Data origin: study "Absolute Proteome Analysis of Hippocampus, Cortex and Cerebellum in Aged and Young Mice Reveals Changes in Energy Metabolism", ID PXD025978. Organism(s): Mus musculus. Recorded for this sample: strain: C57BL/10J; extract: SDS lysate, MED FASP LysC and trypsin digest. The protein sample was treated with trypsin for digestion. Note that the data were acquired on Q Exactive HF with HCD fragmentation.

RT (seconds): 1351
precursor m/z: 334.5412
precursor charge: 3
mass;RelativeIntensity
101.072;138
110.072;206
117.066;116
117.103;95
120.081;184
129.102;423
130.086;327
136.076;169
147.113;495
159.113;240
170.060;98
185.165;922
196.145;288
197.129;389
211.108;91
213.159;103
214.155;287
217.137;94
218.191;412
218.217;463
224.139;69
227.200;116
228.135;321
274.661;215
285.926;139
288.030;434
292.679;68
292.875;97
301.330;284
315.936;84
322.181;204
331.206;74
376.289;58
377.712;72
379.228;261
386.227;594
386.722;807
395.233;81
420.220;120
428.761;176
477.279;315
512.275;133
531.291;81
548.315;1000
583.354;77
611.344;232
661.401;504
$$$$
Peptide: LVQIASRSK [confident]
Modified residues: none; Elemental formula: C43H80N14O13; Precursor error: -1.2 ppm; Matched intensity: 53%; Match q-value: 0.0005; Source protein: Heterogeneous nuclear ribonucleoprotein U-like protein 2 (Hnrnpul2, Q00PI9); Taxon: Mus musculus; Precursor neutral mass: 1000.602 Da
Peak annotations:
ion	m/z
imm. Q	101.072
y1-H2O+	129.102
y1-NH3+	130.086
y1+	147.113
a2+	185.165
b2+	213.159
int VQ	228.135
y5++	274.661
y6++	331.206
y7-H2O++	386.227
y7-NH3++	386.722
y7++	395.233
y4+	477.279
y5-NH3+	531.291
y5+	548.315
y6+	661.401